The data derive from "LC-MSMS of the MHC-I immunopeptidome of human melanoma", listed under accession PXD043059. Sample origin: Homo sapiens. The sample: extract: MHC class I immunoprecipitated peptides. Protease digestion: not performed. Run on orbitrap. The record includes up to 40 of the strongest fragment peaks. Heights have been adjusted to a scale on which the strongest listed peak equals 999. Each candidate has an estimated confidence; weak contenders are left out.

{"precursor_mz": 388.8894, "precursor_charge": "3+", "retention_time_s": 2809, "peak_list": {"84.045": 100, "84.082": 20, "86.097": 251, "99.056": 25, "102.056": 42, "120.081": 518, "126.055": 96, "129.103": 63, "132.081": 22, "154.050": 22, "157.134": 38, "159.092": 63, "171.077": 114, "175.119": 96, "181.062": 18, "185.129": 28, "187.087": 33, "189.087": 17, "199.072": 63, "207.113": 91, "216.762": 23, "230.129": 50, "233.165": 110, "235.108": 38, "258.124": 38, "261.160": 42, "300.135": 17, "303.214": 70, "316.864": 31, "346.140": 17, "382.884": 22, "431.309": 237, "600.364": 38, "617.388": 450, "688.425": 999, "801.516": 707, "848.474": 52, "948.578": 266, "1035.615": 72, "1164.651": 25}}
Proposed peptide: ESFLAWKKR 0.99
Modified residues: none
Chemical formula: C55H85N15O13
Calculated monoisotopic mass: 1163.6451 Da
Precursor mass error: +1.1 ppm
Intensity explained: 90%
Protein match: Zinc finger CCCH domain-containing protein 15 (ZC3H15, Q8WU90)
Location: 253-261
Species: Homo sapiens
Measured neutral mass: 1163.646 Da
Order taken from the database: none
What each peak is: 84.045: imm(E-H2O) | 84.082: imm(K-NH3) | 86.097: imm(L/I) | 102.056: a1+ | 120.081: imm(F) | 157.134: LA-CO internal | 159.092: imm(W) | 175.119: y1+ | 185.129: LA internal | 189.087: a2+ | 199.072: b2-H2O+ | 207.113: SF-CO internal | 230.129: AW-CO internal | 233.165: FL-CO internal | 235.108: SF internal | 258.124: AW internal | 261.160: FL internal | 303.214: y2+ | 316.864: y7+++ | 346.140: b3-H2O+ | 382.884: p-H2O+++ | 431.309: y3+ | 600.364: y4-NH3+ | 617.388: y4+ | 688.425: y5+ | 801.516: y6+ | 948.578: y7+ | 1035.615: y8+ | 1164.651: p+